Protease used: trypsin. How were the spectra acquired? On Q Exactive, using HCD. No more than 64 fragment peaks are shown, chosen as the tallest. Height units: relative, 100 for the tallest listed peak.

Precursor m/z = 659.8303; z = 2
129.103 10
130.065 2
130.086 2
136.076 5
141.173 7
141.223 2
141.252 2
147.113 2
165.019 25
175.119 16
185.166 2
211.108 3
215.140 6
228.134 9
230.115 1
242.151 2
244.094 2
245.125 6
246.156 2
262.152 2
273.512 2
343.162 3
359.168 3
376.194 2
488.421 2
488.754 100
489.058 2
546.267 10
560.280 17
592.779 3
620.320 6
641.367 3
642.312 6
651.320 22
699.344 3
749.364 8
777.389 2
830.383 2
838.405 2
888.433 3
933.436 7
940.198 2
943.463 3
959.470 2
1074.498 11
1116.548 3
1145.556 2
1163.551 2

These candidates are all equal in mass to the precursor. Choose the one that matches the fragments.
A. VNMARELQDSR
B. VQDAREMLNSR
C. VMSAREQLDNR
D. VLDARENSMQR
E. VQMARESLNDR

The answer is VQDAREMLNSR, option B. Per candidate, the matched b and y ions number 2 for A, 12 for B, 1 for C, 1 for D and 4 for E.

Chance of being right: 99%
Peak assignments:
- y1, 175.119
- b2-NH3, 211.108
- b2, 228.134
- int. QD, 244.094
- y2-NH3, 245.125
- y2, 262.152
- b3, 343.162
- y3-NH3, 359.168
- y3, 376.194
- y8^2, 488.754
- y9^2, 546.267
- y5, 620.320
- precursor-NH3^2, 651.320
- b6, 699.344
- y6, 749.364
- b7, 830.383
- y7-NH3, 888.433
- b8, 943.463
- y8-NH3, 959.470
- y9-NH3, 1074.498